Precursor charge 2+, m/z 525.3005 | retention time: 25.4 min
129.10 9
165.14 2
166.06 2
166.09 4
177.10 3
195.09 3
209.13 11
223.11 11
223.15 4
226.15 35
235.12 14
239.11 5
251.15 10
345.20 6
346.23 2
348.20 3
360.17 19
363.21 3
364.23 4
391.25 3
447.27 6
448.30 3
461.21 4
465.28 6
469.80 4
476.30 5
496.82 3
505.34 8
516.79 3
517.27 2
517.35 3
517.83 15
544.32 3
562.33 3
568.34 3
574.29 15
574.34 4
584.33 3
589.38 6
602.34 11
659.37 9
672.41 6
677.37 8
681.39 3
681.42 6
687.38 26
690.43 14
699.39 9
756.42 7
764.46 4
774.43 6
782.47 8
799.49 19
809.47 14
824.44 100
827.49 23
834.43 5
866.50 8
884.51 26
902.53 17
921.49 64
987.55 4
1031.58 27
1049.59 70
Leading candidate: KPHLITHGF, 99%
Molecular formula: C50H76N14O11; Calculated monoisotopic mass: 1048.5818 Da; Error: +4.4 ppm; Residues whose order the peaks leave open: none
Identified fragments: y1 166.09 | y2 223.11 | y3 360.17 | y5 574.29 | y6 687.38 | y7 824.44 | y8 921.49 | b2 226.15 | b3 363.21 | b4 476.30 | b5 589.38 | b6 690.43 | b7 827.49 | b8 884.51 | b2-NH3 209.13 | b3-H2O 345.20 | b6-H2O 672.41 | b7-H2O 809.47 | b8-H2O 866.50 | a7 799.49 | p 1049.59 | HG internal 195.09 | HL-CO internal 223.15 | PH internal 235.12 | TH internal 239.11 | HL internal 251.15 | PHL internal 348.20 | HLI internal 364.23 | HLIT internal 465.28 | PHLIT internal 562.33 | PHLITH internal 699.39

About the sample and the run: Sample species: Homo sapiens. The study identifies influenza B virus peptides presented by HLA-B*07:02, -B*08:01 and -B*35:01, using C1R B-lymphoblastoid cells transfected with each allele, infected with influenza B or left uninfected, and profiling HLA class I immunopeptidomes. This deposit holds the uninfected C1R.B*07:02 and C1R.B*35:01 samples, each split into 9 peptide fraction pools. The sample: strain: C1R.B*07:02; material: B-lymphoblastoid cells; genotype: transfected with HLA-B*07:02; treatment: uninfected; extract: HLA class I peptides immunopurified with W6/32 antibody; fraction: pool 6. Prep note: protease digestion skipped. Tandem mass spectra were obtained on Q Exactive.